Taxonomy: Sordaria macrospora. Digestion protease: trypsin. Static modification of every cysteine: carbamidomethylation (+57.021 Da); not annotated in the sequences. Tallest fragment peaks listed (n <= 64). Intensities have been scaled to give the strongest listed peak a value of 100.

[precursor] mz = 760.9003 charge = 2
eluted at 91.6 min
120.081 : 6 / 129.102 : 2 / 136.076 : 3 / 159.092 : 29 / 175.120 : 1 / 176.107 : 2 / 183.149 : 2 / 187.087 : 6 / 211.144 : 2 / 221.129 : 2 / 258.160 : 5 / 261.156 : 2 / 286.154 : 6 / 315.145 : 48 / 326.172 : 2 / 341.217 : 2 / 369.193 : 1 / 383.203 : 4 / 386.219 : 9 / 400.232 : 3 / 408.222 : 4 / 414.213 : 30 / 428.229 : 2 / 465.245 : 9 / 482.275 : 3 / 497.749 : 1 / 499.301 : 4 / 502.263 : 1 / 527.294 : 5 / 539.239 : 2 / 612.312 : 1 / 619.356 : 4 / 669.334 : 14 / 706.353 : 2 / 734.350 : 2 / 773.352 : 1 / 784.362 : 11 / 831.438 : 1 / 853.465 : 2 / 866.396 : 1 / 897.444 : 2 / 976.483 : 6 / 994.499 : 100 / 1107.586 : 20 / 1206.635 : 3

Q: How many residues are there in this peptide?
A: 15 residues in total.

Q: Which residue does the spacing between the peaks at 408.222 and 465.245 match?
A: Subtraction gives 57.023, which matches the residue mass of glycine (G) (57.021).

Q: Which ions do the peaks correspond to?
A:
- y10, 994.499
- b3, 315.145
- b4, 414.213
- immonium W, 159.092
- y11, 1107.586
- y7, 669.334
- y8, 784.362
- a4, 386.219
- y5, 465.245
- immonium F, 120.081
- y10-H2O, 976.483
- internal WV, 286.154
- internal WV-CO, 258.160
- b5, 527.294
- a5, 499.301
- y4, 408.222
- y3, 261.156
- internal IP-CO, 183.149
- internal PID, 326.172
- y9, 897.444
- y1-H2O, 129.102
- internal IP, 211.144
- y10^2, 497.749
- y6, 612.312

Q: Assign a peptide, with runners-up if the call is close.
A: GAWVIPIDGFGFGGK
Match probability: 99%
Close rivals: none close